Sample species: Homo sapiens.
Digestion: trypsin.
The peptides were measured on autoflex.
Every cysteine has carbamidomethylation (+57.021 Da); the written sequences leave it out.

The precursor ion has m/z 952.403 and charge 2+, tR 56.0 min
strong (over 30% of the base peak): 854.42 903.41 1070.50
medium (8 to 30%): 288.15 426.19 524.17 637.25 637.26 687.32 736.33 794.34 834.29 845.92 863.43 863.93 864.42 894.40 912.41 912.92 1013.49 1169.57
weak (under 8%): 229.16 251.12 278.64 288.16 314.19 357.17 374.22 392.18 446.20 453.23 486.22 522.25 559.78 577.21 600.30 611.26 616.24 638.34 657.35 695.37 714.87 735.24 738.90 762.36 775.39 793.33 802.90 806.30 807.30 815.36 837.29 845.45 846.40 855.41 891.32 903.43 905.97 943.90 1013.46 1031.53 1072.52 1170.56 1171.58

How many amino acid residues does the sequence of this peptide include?
It contains 15 residues.

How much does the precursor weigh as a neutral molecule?
It is 1902.791 Da, since (m/z − 1.00728) × 2 gives that value.

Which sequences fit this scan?
RMS[+79.9663]S[+79.9663]LVGPTQSFFMR, 99%

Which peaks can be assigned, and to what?
903.41 → parent-98^2
1070.50 → y9
834.29 → b6
736.33 → b6-98
524.17 → b4-98
1169.57 → y10
687.32 → y5
1013.49 → y8
637.25 → b5-98
288.15 → b2
600.30 → y4
891.32 → b7
793.33 → b7-98
943.90 → parent-17^2
806.30 → a6
735.24 → b5
357.17 → b3-98
453.23 → y3

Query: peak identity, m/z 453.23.
Ion y3 is the peak at m/z 453.23: the last 3 residues (FMR), charge 1+.

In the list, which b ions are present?
b2, b5, b6 and b7.

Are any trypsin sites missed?
1 (after R1).

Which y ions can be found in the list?
y3, y4, y5, y8, y9 and y10.